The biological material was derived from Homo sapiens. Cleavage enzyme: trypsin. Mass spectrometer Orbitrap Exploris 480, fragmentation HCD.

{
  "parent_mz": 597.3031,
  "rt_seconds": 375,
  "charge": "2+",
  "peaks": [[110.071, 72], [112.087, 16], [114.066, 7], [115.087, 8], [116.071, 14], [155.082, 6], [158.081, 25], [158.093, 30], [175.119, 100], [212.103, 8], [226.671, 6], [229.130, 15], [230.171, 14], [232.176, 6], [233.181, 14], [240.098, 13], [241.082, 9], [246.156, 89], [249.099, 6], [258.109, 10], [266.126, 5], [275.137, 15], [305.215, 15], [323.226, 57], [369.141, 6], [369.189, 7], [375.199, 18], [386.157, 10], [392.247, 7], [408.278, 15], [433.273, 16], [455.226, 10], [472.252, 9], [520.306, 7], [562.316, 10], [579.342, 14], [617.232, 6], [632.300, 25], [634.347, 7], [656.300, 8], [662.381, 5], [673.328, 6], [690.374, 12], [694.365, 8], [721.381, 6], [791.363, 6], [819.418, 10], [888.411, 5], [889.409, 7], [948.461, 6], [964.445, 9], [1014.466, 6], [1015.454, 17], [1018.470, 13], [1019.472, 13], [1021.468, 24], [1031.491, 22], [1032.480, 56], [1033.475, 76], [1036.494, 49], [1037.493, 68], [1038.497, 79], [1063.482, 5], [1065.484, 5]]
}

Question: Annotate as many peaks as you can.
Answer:
112.087 → Imm-R-NH3
158.093 → y(1)-NH3
175.119 → y(1)
229.130 → y(2)-NH3
246.156 → y(2)
305.215 → intact tag
375.199 → y(3)
433.273 → b(1)
562.316 → b(2)
632.300 → y(5)
662.381 → a(3)
690.374 → b(3)
819.418 → b(4)
948.461 → b(5)

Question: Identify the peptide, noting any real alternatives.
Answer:
  [+304.2071]-QEQEEAR [almost certain, 99%]

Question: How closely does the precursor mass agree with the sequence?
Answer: The expected m/z is 597.3077, making the error -7.7 ppm.

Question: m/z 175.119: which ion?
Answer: m/z 175.119 is labelled y(1), which refers to the last residue (R), charge 1+.

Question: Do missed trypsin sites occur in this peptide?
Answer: It has none.

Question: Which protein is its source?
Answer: Src substrate cortactin (CTTN, Q14247), residues 382 to 388.